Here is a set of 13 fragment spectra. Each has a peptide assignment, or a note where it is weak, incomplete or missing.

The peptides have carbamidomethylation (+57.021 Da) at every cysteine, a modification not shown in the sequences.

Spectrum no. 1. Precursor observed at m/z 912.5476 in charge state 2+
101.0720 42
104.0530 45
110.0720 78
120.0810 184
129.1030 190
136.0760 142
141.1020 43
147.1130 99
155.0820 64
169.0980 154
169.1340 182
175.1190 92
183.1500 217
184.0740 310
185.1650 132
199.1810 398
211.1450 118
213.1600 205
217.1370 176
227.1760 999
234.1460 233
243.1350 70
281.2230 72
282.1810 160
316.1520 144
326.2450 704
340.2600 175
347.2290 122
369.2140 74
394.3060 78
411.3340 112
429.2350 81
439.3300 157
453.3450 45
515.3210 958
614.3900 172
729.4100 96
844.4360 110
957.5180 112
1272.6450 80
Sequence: LLVLLSDLLDDVPALSK
Match probability: 0.99
Other contenders: -
Marked peaks:
101.0720 42 ?
104.0530 45 ?
110.0720 78 ?
120.0810 184 ?
129.1030 190 y1-H2O
136.0760 142 ?
141.1020 43 internal-PA-CO
147.1130 99 y1
155.0820 64 ?
169.0980 154 internal-PA
169.1340 182 ?
175.1190 92 ?
183.1500 217 ?
184.0740 310 ?
185.1650 132 internal-LV-CO
199.1810 398 a2
211.1450 118 ?
213.1600 205 internal-LV
217.1370 176 ?
227.1760 999 b2
234.1460 233 y2
243.1350 70 ?
281.2230 72 ?
282.1810 160 internal-PAL
316.1520 144 internal-LSD
326.2450 704 b3
340.2600 175 ?
347.2290 122 y3
369.2140 74 internal-PALS
394.3060 78 ?
411.3340 112 a4
429.2350 81 internal-LLSD
439.3300 157 b4
453.3450 45 ?
515.3210 958 y5
614.3900 172 y6
729.4100 96 y7
844.4360 110 y8
957.5180 112 y9
1272.6450 80 ?

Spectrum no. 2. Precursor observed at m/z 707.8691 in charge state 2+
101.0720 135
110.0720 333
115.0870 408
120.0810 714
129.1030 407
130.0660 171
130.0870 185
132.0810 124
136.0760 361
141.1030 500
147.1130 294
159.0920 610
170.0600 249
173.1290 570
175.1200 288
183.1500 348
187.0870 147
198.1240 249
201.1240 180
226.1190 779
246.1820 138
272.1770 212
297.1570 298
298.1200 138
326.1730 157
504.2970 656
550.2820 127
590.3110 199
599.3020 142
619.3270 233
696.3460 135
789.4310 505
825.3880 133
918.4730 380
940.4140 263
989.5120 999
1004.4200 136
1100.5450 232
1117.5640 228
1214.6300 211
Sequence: TVPQAEGLD[Methyl]AMLR
Match probability: 0.35
Other contenders: TVPQAEGLDAMLR[Methyl] (prob. 0.15); something else (prob. 0.50)
Positional isomers that this scan does not fully resolve.
Marked peaks under the best match:
101.0720 135 imm(Q)
110.0720 333 ?
115.0870 408 ?
120.0810 714 ?
129.1030 407 ?
130.0660 171 ?
130.0870 185 ?
132.0810 124 ?
136.0760 361 ?
141.1030 500 ?
147.1130 294 ?
159.0920 610 ?
170.0600 249 ?
173.1290 570 a2
175.1200 288 y1
183.1500 348 ?
187.0870 147 ?
198.1240 249 ?
201.1240 180 b2
226.1190 779 ?
246.1820 138 ?
272.1770 212 ?
297.1570 298 internal-PQA
298.1200 138 ?
326.1730 157 ?
504.2970 656 ?
550.2820 127 y10-H2O 2+
590.3110 199 ?
599.3020 142 y11-NH3 2+
619.3270 233 y5
696.3460 135 ?
789.4310 505 y7
825.3880 133 ?
918.4730 380 y8
940.4140 263 ?
989.5120 999 y9
1004.4200 136 ?
1100.5450 232 y10-NH3
1117.5640 228 y10
1214.6300 211 y11

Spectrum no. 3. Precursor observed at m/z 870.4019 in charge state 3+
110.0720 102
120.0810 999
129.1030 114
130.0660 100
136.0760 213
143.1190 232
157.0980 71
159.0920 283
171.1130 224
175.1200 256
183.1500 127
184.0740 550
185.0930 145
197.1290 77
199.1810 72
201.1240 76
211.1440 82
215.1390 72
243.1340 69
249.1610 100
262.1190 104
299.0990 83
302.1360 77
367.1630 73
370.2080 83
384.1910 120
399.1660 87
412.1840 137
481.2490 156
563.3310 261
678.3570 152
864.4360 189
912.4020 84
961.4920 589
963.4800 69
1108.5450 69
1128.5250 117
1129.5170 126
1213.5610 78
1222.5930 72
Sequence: AVTTTDFMTAEAFNFPWDFLQR picked at isotope +1
Match probability: 0.60
Other contenders: AVTTTDFMTAEAFN[Deamidated]FPWDFLQR (prob. 0.25)
Deamidation and a 13C precursor both add about 1 Da.
Marked peaks under the best match:
110.0720 102 ?
120.0810 999 imm(F)
129.1030 114 ?
130.0660 100 ?
136.0760 213 ?
143.1190 232 a2
157.0980 71 ?
159.0920 283 imm(W)
171.1130 224 b2
175.1200 256 y1
183.1500 127 ?
184.0740 550 ?
185.0930 145 ?
197.1290 77 ?
199.1810 72 ?
201.1240 76 internal-VT
211.1440 82 ?
215.1390 72 ?
243.1340 69 ?
249.1610 100 ?
262.1190 104 internal-FN
299.0990 83 ?
302.1360 77 internal-TAE
367.1630 73 ?
370.2080 83 ?
384.1910 120 ?
399.1660 87 internal-PWD
412.1840 137 ?
481.2490 156 y7 2+
563.3310 261 y4
678.3570 152 y5
864.4360 189 y6
912.4020 84 ?
961.4920 589 y7
963.4800 69 ?
1108.5450 69 ?
1128.5250 117 ?
1129.5170 126 ?
1213.5610 78 ?
1222.5930 72 y9

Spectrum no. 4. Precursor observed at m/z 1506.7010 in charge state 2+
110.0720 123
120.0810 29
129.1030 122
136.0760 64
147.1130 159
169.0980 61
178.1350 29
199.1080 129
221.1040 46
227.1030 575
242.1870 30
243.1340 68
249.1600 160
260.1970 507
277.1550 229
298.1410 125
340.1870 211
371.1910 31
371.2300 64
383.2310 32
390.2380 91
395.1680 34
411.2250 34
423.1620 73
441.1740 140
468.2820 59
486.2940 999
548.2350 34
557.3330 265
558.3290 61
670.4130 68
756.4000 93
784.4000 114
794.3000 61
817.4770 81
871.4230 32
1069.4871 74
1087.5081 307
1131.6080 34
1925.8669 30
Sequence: LYIEQHSTDPATYDMDAQDFLAPEIK picked at isotope +1
Match probability: 0.90
Other contenders: -
Marked peaks:
110.0720 123 imm(H)
120.0810 29 imm(F)
129.1030 122 y1-H2O
136.0760 64 imm(Y)
147.1130 159 y1
169.0980 61 internal-PA
178.1350 29 ?
199.1080 129 internal-PE-CO
221.1040 46 ?
227.1030 575 internal-PE
242.1870 30 y2-H2O
243.1340 68 internal-IE
249.1600 160 a2
260.1970 507 y2
277.1550 229 b2
298.1410 125 internal-APE
340.1870 211 internal-PEI
371.1910 31 internal-IEQ
371.2300 64 y3-H2O
383.2310 32 ?
390.2380 91 b3
395.1680 34 internal-EQH
411.2250 34 internal-LAPE
423.1620 73 ?
441.1740 140 internal-HSTD
468.2820 59 y4-H2O
486.2940 999 y4
548.2350 34 internal-PATYD
557.3330 265 y5
558.3290 61 ?
670.4130 68 y6
756.4000 93 a6
784.4000 114 b6
794.3000 61 ?
817.4770 81 y7
871.4230 32 b7
1069.4871 74 b9-H2O
1087.5081 307 b9
1131.6080 34 y10
1925.8669 30 ?

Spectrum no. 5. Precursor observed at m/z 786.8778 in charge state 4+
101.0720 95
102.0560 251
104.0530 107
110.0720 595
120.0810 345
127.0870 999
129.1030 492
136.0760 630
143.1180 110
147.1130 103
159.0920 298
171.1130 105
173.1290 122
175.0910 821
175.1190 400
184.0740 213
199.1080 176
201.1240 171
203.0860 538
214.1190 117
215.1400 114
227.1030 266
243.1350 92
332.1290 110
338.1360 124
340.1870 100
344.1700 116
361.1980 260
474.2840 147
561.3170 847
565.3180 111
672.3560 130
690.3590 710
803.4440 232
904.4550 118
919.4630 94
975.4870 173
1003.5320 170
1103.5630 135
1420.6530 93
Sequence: AMEPELNKMDEALLHSETGAGDLESIWR picked at isotope +2
Match probability: 0.85
Other contenders: AMEPELN[Deamidated]KMDEALLHSETGAGDLESIWR picked at isotope +1 (prob. 0.05)
Deamidation and a 13C precursor both add about 1 Da.
Marked peaks under the best match:
101.0720 95 ?
102.0560 251 imm(E)
104.0530 107 imm(M)
110.0720 595 imm(H)
120.0810 345 ?
127.0870 999 ?
129.1030 492 ?
136.0760 630 ?
143.1180 110 ?
147.1130 103 ?
159.0920 298 imm(W)
171.1130 105 ?
173.1290 122 internal-SI-CO
175.0910 821 a2
175.1190 400 y1
184.0740 213 ?
199.1080 176 internal-EP-CO
201.1240 171 internal-SI
203.0860 538 b2
214.1190 117 ?
215.1400 114 internal-EL-CO
227.1030 266 internal-EP
243.1350 92 internal-EL
332.1290 110 b3
338.1360 124 ?
340.1870 100 internal-PEL
344.1700 116 y2-NH3
361.1980 260 y2
474.2840 147 y3
561.3170 847 y4
565.3180 111 ?
672.3560 130 y5-H2O
690.3590 710 y5
803.4440 232 y6
904.4550 118 ?
919.4630 94 y17-NH3 2+
975.4870 173 y8
1003.5320 170 ?
1103.5630 135 y10
1420.6530 93 ?

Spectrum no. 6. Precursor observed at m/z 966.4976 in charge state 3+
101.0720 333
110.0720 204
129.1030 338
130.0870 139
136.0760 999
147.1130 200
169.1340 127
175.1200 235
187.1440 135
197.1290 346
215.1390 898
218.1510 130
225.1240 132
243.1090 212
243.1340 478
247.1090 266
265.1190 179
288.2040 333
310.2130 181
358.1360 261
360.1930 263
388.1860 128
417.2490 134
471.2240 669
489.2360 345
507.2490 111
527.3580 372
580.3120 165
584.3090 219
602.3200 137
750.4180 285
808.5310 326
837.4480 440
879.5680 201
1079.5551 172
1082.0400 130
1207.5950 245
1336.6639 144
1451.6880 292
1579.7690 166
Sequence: ELYTLINQDLLKDEGANQSGLYELR picked at isotope +2
Match probability: 0.90
Other contenders: ELYTLIN[Deamidated]QDLLKDEGANQSGLYELR picked at isotope +1 (prob. 0.05)
Deamidation and a 13C precursor both add about 1 Da.
Marked peaks under the best match:
101.0720 333 imm(Q)
110.0720 204 ?
129.1030 338 ?
130.0870 139 ?
136.0760 999 imm(Y)
147.1130 200 ?
169.1340 127 ?
175.1200 235 y1
187.1440 135 ?
197.1290 346 ?
215.1390 898 a2
218.1510 130 ?
225.1240 132 b2-H2O
243.1090 212 internal-NQ
243.1340 478 b2
247.1090 266 internal-YT-H2O
265.1190 179 internal-YT
288.2040 333 y2
310.2130 181 ?
358.1360 261 internal-NQD
360.1930 263 ?
388.1860 128 b3-H2O
417.2490 134 y3
471.2240 669 internal-INQD
489.2360 345 b4-H2O
507.2490 111 b4
527.3580 372 ?
580.3120 165 y4
584.3090 219 ?
602.3200 137 b5-H2O
750.4180 285 y6
808.5310 326 ?
837.4480 440 y7
879.5680 201 ?
1079.5551 172 y9
1082.0400 130 y19 2+
1207.5950 245 y11
1336.6639 144 y12
1451.6880 292 y13
1579.7690 166 y14

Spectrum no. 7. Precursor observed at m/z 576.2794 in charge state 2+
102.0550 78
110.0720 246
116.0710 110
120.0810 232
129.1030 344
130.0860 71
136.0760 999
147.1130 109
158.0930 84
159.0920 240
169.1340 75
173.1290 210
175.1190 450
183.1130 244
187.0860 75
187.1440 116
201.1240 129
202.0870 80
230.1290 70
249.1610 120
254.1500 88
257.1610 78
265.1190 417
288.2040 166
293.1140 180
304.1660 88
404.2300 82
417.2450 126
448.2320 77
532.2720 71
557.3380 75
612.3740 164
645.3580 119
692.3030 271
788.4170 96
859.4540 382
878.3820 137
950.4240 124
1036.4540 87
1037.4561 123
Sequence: YEAE[Methyl]LDEIR
Match probability: 0.90
Other contenders: -
Marked peaks:
102.0550 78 imm(E)
110.0720 246 ?
116.0710 110 ?
120.0810 232 ?
129.1030 344 ?
130.0860 71 ?
136.0760 999 imm(Y)
147.1130 109 ?
158.0930 84 y1-NH3
159.0920 240 ?
169.1340 75 ?
173.1290 210 ?
175.1190 450 y1
183.1130 244 ?
187.0860 75 ?
187.1440 116 ?
201.1240 129 ?
202.0870 80 ?
230.1290 70 ?
249.1610 120 ?
254.1500 88 ?
257.1610 78 ?
265.1190 417 a2
288.2040 166 y2
293.1140 180 b2
304.1660 88 ?
404.2300 82 ?
417.2450 126 y3
448.2320 77 ?
532.2720 71 y4
557.3380 75 ?
612.3740 164 ?
645.3580 119 y5
692.3030 271 ?
788.4170 96 y6
859.4540 382 y7
878.3820 137 ?
950.4240 124 ?
1036.4540 87 ?
1037.4561 123 ?

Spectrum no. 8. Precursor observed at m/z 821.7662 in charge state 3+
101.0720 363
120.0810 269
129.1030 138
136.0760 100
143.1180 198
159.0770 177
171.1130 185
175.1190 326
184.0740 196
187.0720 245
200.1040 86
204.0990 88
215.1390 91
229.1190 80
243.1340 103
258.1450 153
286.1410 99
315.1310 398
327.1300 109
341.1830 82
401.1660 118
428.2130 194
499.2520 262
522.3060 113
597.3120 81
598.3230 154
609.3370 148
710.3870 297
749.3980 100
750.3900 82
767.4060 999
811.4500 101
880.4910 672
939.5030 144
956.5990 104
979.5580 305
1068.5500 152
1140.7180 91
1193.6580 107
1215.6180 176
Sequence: DAQLAVETGVDGLDVVIGTSSFLR picked at isotope +1
Match probability: 0.99
Other contenders: -
Marked peaks:
101.0720 363 imm(Q)
120.0810 269 imm(F)
129.1030 138 ?
136.0760 100 ?
143.1180 198 internal-AV-CO
159.0770 177 a2
171.1130 185 internal-AV
175.1190 326 y1
184.0740 196 ?
187.0720 245 b2
200.1040 86 internal-AQ
204.0990 88 ?
215.1390 91 ?
229.1190 80 internal-VE
243.1340 103 ?
258.1450 153 internal-TGV
286.1410 99 internal-DGL
315.1310 398 b3
327.1300 109 ?
341.1830 82 ?
401.1660 118 internal-DGLD
428.2130 194 b4
499.2520 262 b5
522.3060 113 y4
597.3120 81 ?
598.3230 154 b6
609.3370 148 y5
710.3870 297 y6
749.3980 100 y7-H2O
750.3900 82 ?
767.4060 999 y7
811.4500 101 ?
880.4910 672 y8
939.5030 144 ?
956.5990 104 ?
979.5580 305 y9
1068.5500 152 ?
1140.7180 91 ?
1193.6580 107 y11
1215.6180 176 ?

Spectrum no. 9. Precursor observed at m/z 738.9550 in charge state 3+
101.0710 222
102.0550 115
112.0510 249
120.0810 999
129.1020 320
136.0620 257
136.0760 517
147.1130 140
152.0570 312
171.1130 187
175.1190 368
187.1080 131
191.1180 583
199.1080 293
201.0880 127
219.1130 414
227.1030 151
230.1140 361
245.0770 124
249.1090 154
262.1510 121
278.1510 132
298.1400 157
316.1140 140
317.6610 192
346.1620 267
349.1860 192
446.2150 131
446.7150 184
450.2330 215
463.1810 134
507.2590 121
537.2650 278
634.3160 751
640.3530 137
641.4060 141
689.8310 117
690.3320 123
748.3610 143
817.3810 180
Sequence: FAEDVDDYDTQS[Phospho]NPSTSSR picked at isotope +1
Match probability: 0.90
Other contenders: FAEDVDDYDT[Phospho]QSNPSTSSR picked at isotope +1 (prob. 0.05)
Positional isomers that this scan does not fully resolve.
Marked peaks under the best match:
101.0710 222 imm(Q)
102.0550 115 imm(E)
112.0510 249 ?
120.0810 999 imm(F)
129.1020 320 ?
136.0620 257 ?
136.0760 517 imm(Y)
147.1130 140 ?
152.0570 312 ?
171.1130 187 ?
175.1190 368 y1
187.1080 131 ?
191.1180 583 a2
199.1080 293 ?
201.0880 127 internal-AE
219.1130 414 b2
227.1030 151 ?
230.1140 361 internal-TQ
245.0770 124 internal-ED
249.1090 154 ?
262.1510 121 y2
278.1510 132 ?
298.1400 157 ?
316.1140 140 internal-AED
317.6610 192 y6 2+
346.1620 267 ?
349.1860 192 y3
446.2150 131 ?
446.7150 184 ?
450.2330 215 y4
463.1810 134 b4
507.2590 121 ?
537.2650 278 y5
634.3160 751 y6
640.3530 137 ?
641.4060 141 ?
689.8310 117 ?
690.3320 123 ?
748.3610 143 y7
817.3810 180 y8-H3PO4

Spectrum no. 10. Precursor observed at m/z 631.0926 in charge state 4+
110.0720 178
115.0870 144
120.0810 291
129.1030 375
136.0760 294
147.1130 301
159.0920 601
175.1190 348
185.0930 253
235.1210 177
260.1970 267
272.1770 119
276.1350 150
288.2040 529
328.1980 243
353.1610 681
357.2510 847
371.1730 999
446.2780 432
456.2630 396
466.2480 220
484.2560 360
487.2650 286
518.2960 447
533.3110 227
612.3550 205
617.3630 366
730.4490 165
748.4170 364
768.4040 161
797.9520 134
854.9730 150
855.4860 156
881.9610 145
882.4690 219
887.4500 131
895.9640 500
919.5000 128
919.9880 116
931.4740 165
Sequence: SKRDPVENVNARPTPEIVTEIR picked at isotope +1
Match probability: 0.90
Other contenders: -
Marked peaks:
110.0720 178 ?
115.0870 144 ?
120.0810 291 ?
129.1030 375 ?
136.0760 294 ?
147.1130 301 ?
159.0920 601 ?
175.1190 348 y1
185.0930 253 ?
235.1210 177 ?
260.1970 267 ?
272.1770 119 ?
276.1350 150 ?
288.2040 529 y2
328.1980 243 ?
353.1610 681 ?
357.2510 847 ?
371.1730 999 ?
446.2780 432 ?
456.2630 396 ?
466.2480 220 ?
484.2560 360 ?
487.2650 286 b4
518.2960 447 y4
533.3110 227 ?
612.3550 205 ?
617.3630 366 y5
730.4490 165 y6
748.4170 364 y13 2+
768.4040 161 ?
797.9520 134 y14 2+
854.9730 150 y15 2+
855.4860 156 ?
881.9610 145 ?
882.4690 219 ?
887.4500 131 b16-NH3 2+
895.9640 500 b16 2+
919.5000 128 y16 2+
919.9880 116 ?
931.4740 165 ?

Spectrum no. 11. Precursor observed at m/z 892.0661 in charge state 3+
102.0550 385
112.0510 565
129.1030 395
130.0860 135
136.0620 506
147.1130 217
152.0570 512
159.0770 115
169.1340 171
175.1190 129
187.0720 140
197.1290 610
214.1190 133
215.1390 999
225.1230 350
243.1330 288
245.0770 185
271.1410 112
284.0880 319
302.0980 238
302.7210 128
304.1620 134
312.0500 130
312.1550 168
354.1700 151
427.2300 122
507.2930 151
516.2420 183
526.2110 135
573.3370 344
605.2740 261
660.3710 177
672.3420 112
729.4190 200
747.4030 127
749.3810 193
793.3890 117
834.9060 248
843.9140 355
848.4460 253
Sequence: ELEGDEAGTGT[Phospho]PVDTSSVTSSPSNKK picked at isotope +1
Match probability: 0.15
Other contenders: ELEGDEAGTGTPVDTSS[Phospho]VTSSPSNKK picked at isotope +1 (prob. 0.15); ELEGDEAGTGTPVDTS[Phospho]SVTSSPSNKK picked at isotope +1 (prob. 0.15); ELEGDEAGTGTPVDT[Phospho]SSVTSSPSNKK picked at isotope +1 (prob. 0.10); something else (prob. 0.45)
Positional isomers that this scan does not fully resolve.
Marked peaks under the best match:
102.0550 385 a1
112.0510 565 ?
129.1030 395 y1-H2O
130.0860 135 y1-NH3
136.0620 506 ?
147.1130 217 y1
152.0570 512 ?
159.0770 115 ?
169.1340 171 ?
175.1190 129 ?
187.0720 140 ?
197.1290 610 ?
214.1190 133 ?
215.1390 999 a2
225.1230 350 b2-H2O
243.1330 288 b2
245.0770 185 ?
271.1410 112 ?
284.0880 319 internal-EGD-H2O
302.0980 238 internal-EGD
302.7210 128 ?
304.1620 134 ?
312.0500 130 ?
312.1550 168 internal-PVD
354.1700 151 b3-H2O
427.2300 122 internal-PSNK
507.2930 151 ?
516.2420 183 ?
526.2110 135 b5-H2O
573.3370 344 y5
605.2740 261 ?
660.3710 177 y6
672.3420 112 ?
729.4190 200 ?
747.4030 127 y7
749.3810 193 ?
793.3890 117 ?
834.9060 248 ?
843.9140 355 ?
848.4460 253 y8

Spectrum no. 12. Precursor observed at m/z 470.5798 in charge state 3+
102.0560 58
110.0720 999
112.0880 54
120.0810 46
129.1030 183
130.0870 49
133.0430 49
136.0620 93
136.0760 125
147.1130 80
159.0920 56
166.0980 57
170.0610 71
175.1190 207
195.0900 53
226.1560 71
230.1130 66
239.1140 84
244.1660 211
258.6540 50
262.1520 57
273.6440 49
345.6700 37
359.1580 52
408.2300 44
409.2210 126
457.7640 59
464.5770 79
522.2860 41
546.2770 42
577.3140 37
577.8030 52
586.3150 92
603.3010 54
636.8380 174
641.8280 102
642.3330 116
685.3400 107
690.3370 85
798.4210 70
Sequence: HTQEVLGEQGRR
Match probability: 0.99
Other contenders: -
Marked peaks:
102.0560 58 imm(E)
110.0720 999 imm(H)
112.0880 54 imm(R-NH3)
120.0810 46 ?
129.1030 183 ?
130.0870 49 ?
133.0430 49 ?
136.0620 93 ?
136.0760 125 ?
147.1130 80 ?
159.0920 56 ?
166.0980 57 ?
170.0610 71 ?
175.1190 207 y1
195.0900 53 ?
226.1560 71 ?
230.1130 66 internal-TQ
239.1140 84 b2
244.1660 211 ?
258.6540 50 y4 2+
262.1520 57 ?
273.6440 49 ?
345.6700 37 ?
359.1580 52 internal-TQE
408.2300 44 y7 2+
409.2210 126 ?
457.7640 59 y8 2+
464.5770 79 precursor-H2O 3+
522.2860 41 y9 2+
546.2770 42 ?
577.3140 37 y10-H2O 2+
577.8030 52 y10-NH3 2+
586.3150 92 y10 2+
603.3010 54 ?
636.8380 174 y11 2+
641.8280 102 ?
642.3330 116 ?
685.3400 107 y6-NH3
690.3370 85 ?
798.4210 70 y7-NH3

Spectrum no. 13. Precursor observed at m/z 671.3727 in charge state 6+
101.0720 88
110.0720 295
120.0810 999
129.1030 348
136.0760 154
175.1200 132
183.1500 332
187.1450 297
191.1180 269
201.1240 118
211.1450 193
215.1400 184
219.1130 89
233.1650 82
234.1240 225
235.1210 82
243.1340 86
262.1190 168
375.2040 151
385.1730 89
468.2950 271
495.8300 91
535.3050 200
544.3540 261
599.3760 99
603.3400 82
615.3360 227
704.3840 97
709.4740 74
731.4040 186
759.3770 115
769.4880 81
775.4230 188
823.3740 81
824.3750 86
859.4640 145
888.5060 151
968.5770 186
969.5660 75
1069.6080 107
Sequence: AN[Deamidated]YHQLIYAALRPESGHIMGDKIELLPPAIIKPVPR picked at isotope +1
Match probability: 0.35
Other contenders: ANYHQLIYAALRPESGHIMGDKIELLPPAIIKPVPR picked at isotope +2 (prob. 0.15); ANYHQ[Deamidated]LIYAALRPESGHIMGDKIELLPPAIIKPVPR picked at isotope +1 (prob. 0.10); something else (prob. 0.40)
Deamidation and a 13C precursor both add about 1 Da.
Marked peaks under the best match:
101.0720 88 imm(Q)
110.0720 295 imm(H)
120.0810 999 ?
129.1030 348 ?
136.0760 154 imm(Y)
175.1200 132 y1
183.1500 332 ?
187.1450 297 ?
191.1180 269 ?
201.1240 118 ?
211.1450 193 ?
215.1400 184 ?
219.1130 89 ?
233.1650 82 ?
234.1240 225 ?
235.1210 82 ?
243.1340 86 ?
262.1190 168 ?
375.2040 151 ?
385.1730 89 ?
468.2950 271 y4
495.8300 91 y9 2+
535.3050 200 ?
544.3540 261 y10 2+
599.3760 99 ?
603.3400 82 ?
615.3360 227 ?
704.3840 97 ?
709.4740 74 y6
731.4040 186 ?
759.3770 115 ?
769.4880 81 ?
775.4230 188 ?
823.3740 81 ?
824.3750 86 ?
859.4640 145 ?
888.5060 151 ?
968.5770 186 ?
969.5660 75 ?
1069.6080 107 ?

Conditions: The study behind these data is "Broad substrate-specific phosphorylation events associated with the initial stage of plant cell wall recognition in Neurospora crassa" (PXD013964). The biological material was derived from Neurospora crassa. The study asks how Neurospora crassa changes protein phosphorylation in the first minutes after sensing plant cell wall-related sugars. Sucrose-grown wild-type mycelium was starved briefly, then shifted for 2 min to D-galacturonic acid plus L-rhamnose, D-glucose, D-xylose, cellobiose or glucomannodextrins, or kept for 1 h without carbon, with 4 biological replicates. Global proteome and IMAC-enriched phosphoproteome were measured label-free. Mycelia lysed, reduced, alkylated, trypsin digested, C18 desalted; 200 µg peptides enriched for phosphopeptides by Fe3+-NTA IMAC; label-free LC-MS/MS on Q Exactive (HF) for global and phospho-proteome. The digesting enzyme was trypsin.